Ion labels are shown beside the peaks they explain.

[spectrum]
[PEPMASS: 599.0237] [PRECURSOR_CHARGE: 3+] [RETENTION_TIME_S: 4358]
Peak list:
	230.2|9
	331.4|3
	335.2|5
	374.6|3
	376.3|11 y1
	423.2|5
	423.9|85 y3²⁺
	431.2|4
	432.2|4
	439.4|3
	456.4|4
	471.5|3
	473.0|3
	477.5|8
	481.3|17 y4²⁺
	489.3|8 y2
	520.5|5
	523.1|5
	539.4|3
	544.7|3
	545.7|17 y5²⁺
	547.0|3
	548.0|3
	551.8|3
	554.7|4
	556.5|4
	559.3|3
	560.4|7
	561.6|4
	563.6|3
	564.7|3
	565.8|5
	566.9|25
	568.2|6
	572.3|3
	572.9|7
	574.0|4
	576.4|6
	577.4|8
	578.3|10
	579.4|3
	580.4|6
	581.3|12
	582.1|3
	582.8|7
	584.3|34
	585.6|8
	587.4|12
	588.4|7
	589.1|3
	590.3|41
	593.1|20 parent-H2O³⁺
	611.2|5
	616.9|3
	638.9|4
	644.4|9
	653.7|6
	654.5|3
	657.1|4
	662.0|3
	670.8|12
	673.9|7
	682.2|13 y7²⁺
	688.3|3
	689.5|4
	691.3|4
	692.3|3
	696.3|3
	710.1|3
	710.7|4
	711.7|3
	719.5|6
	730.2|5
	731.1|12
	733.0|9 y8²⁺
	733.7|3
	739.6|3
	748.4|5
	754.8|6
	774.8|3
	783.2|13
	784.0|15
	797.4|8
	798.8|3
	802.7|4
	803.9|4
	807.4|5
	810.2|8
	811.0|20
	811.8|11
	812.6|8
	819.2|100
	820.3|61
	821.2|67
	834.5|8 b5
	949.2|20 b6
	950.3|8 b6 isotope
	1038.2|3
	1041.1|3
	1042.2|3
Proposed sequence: (tmt)-TTSWEDK(tmt)LK(tmt) [99%]
PTMs: a TMT 6/10/11-plex tag on the N-terminus, a TMT 6/10/11-plex tag on K7 and a TMT 6/10/11-plex tag on K9 | Molecular formula: C73[13C]12H138N15[15N]3O23 | Calculated mass: 1794.0496 Da | Matched intensity: 22% | Bonds covered: 7 of 8 | Protein match: Unhealthy ribosome biogenesis protein 2 homolog (URB2, Q14146) | Residues: 16-24 | Taxon: Homo sapiens | Order taken from the database: S3-W4

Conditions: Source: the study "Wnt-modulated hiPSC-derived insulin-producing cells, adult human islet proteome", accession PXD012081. Species: Homo sapiens. Proteins were subjected to digestion with trypsin. Precursors were fragmented using CID; instrument: Orbitrap Fusion. Expect fragment mass errors of up to 0.5 m/z.